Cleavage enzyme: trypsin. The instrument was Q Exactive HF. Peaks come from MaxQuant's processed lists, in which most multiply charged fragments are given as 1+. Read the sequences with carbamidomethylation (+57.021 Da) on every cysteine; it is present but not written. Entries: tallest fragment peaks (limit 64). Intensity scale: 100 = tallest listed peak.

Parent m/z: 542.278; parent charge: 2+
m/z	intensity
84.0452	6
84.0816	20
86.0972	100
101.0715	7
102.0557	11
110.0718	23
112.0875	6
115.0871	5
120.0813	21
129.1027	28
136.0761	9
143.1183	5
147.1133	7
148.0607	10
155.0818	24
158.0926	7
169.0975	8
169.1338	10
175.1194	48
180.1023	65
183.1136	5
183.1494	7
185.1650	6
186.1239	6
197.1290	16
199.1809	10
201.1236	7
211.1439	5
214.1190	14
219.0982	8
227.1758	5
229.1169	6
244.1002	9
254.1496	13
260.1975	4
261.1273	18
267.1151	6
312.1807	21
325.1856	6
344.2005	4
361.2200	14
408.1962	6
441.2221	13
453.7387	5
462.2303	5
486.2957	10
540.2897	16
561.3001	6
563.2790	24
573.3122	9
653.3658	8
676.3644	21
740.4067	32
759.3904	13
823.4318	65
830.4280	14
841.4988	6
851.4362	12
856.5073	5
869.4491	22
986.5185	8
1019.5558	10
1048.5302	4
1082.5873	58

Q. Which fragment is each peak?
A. 175.1194 y1 +R, 361.2200 y3 +SV, 563.2790 y5 +SD, 676.3644 y6 +L, 823.4318 y7 +F, 261.1273 b2 +LM(ox), 408.1962 b3 +F, 158.0926 y1-NH3, 197.1290 b2-CH4SO, 344.2005 b3-CH4SO, 86.0972 Imm-L/I, 112.0875 Imm-R-NH3, 120.0813 Imm-F

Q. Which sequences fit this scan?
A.
  LM(ox)FLSDSVR: 0.99

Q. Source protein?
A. Peptidase M48 domain-containing protein (SRIMR7_27210, A0ABY3Z8P2), residues 63 to 71.